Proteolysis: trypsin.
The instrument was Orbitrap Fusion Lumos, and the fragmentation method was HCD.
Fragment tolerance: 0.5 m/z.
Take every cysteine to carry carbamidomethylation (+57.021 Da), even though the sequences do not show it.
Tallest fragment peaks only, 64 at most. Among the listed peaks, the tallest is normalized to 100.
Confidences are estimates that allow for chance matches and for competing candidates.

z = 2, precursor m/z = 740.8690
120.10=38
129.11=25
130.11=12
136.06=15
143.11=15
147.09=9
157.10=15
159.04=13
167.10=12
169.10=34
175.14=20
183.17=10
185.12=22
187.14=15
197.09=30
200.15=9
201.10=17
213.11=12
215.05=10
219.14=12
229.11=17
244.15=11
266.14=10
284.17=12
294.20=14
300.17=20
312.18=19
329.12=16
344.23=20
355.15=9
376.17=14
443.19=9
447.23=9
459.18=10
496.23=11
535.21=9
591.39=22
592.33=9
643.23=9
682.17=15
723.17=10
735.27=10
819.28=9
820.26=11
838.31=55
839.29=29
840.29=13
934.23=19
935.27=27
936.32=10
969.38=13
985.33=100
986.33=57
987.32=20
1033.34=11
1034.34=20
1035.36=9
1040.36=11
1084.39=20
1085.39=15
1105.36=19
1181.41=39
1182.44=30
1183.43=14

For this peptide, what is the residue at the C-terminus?
R, arginine.

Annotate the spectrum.
175.14: y1 +R | 535.21: y4 +CAE | 682.17: y5 +F | 838.31: y7 +VG | 985.33: y8 +F | 1084.39: y9 +V | 1181.41: y10 +P | 591.39: y10++ | 185.12: b2 +LA | 300.17: b3 +D | 496.23: b5 +PV | 643.23: b6 +F | 167.10: b2-H2O | 157.10: a2 or y1-H2O | 120.10: F immonium | 839.29: y7 isotope | 986.33: y8 isotope | 1085.39: y9 isotope | 1182.44: y10 isotope

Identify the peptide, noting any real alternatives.
1) LADPVFVGFCAER 99%